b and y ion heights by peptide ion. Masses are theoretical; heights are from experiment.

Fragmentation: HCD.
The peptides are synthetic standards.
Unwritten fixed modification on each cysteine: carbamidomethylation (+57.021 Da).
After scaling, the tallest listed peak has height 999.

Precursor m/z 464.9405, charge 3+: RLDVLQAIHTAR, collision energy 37
175.119 300 <y1>
242.635 430 <y4++>
246.156 120 <y2>
270.192 30 <b2>
299.190 90 <b5++>
334.696 20 <y6++>
347.204 559 <y3>
363.219 20 <b6++>
385.219 999 <b3>
398.737 20 <b7++>
562.315 10 <y10++>
597.372 969 <b5>
668.384 380 <y6>
725.430 400 <b6>
796.468 420 <b7>
909.552 70 <b8>

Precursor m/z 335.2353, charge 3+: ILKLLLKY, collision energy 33
182.081 330 <y1>
227.175 759 <b2>
310.176 999 <y2>
355.270 470 <b3>
389.265 120 <y6++>
423.260 310 <y3>
468.354 450 <b4>
536.344 140 <y4>
581.438 70 <b5>
649.428 250 <y5>
777.523 150 <y6>

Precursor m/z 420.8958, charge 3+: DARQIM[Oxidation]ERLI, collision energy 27
132.102 120 <y1>
187.071 100 <b2>
236.119 110 <b4++>
245.186 30 <y2>
292.661 60 <b5++>
339.186 80 <y5++>
343.172 170 <b3>
366.179 40 <b6++>
395.728 90 <y6++>
401.287 180 <y3>
471.231 809 <b4>
508.751 290 <b8++>
530.330 999 <y4>
537.808 619 <y8++>
565.293 170 <b9++>
573.327 160 <y9++>
584.315 380 <b5>
677.365 649 <y5>
731.350 20 <b6>
790.449 20 <y6>

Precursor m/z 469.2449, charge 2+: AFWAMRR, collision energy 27
175.119 999 <y1>
219.113 381 <b2>
267.152 41 <y4++>
331.220 31 <y2>
360.192 793 <y5++>
382.189 21 <b6++>
405.192 185 <b3>
433.726 525 <y6++>
462.261 134 <y3>
476.229 144 <b4>
533.298 412 <y4>
719.377 402 <y5>
763.371 463 <b6>

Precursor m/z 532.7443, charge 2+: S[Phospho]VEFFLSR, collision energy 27
175.119 80 <y1>
262.151 200 <y2>
267.074 80 <b2>
375.235 240 <y3>
396.117 80 <b3>
399.711 30 <y6++>
522.303 460 <y4>
669.372 999 <y5>
798.414 719 <y6>
897.483 40 <y7>

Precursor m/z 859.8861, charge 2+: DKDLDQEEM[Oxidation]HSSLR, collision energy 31
175.119 529 <y1>
244.129 170 <b2>
359.156 909 <b3>
375.235 210 <y3>
462.267 639 <y4>
472.240 470 <b4>
587.267 999 <b5>
599.326 509 <y5>
624.270 180 <y10++>
680.812 420 <y11++>
738.325 220 <y12++>
746.361 160 <y6>
802.373 559 <y13++>
875.404 460 <y7>
1004.447 529 <y8>
1132.505 769 <y9>
1247.532 539 <y10>
1360.616 180 <y11>

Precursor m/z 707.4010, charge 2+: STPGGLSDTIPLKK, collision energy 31
147.113 60 <y1>
189.087 50 <b2>
275.208 40 <y2>
388.292 10 <y3>
485.345 170 <y4>
536.324 20 <y10++>
564.835 30 <y11++>
598.429 10 <y5>
613.361 999 <y12++>
663.885 30 <y13++>
699.476 40 <y6>
814.503 30 <y7>
901.535 110 <y8>
1014.619 20 <y9>
1071.641 40 <y10>
1128.662 80 <y11>
1139.594 10 <b12>
1225.715 90 <y12>